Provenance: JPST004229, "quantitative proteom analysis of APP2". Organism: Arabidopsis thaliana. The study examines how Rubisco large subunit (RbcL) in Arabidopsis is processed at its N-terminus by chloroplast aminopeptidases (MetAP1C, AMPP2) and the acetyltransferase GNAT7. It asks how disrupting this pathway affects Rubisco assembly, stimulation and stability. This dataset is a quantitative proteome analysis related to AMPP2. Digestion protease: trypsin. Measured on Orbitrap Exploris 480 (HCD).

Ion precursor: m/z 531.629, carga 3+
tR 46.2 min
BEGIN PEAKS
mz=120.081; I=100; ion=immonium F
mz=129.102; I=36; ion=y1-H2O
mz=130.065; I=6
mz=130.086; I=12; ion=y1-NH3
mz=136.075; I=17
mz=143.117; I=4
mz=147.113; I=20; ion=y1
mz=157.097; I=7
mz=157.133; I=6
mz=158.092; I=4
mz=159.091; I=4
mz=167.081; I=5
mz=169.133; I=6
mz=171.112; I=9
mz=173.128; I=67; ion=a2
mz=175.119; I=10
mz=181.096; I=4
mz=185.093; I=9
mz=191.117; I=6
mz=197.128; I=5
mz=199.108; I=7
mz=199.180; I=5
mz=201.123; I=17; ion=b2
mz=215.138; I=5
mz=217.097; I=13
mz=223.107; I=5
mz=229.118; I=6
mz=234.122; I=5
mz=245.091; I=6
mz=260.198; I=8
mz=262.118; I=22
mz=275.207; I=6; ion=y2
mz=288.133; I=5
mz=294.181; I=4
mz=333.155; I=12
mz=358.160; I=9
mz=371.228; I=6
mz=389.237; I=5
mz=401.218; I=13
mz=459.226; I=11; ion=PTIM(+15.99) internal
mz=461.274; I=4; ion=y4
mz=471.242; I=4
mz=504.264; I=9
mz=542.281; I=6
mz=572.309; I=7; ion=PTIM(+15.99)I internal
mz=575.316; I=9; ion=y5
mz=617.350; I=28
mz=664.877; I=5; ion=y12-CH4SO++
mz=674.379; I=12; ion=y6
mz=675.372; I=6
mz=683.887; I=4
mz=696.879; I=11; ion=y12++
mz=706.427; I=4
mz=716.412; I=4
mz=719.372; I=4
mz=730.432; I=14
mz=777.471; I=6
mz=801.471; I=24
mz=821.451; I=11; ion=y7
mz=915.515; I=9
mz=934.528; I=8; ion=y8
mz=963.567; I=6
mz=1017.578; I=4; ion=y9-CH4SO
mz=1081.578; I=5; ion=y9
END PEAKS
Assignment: SIPTIM(+15.99)IFVNGEKK
Reliability: confident, 99%
Next best: none found
Elemental formula: C72H121N17O21S | Matched intensity: 49% | Backbone bonds with an ion: 9 of 13 | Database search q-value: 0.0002 | Stretches of unproven order: S1-I2, P3-I5, G11-E12
Looks chimeric with: FNAILDELK, charge 2, m/z 531.79; its peaks: 260.198 y2 | 262.118 b2 | 333.155 b3 | 389.237 y3 | 504.264 y4 | 617.350 y5 | 730.432 y6 | 801.471 y7 | 915.515 y8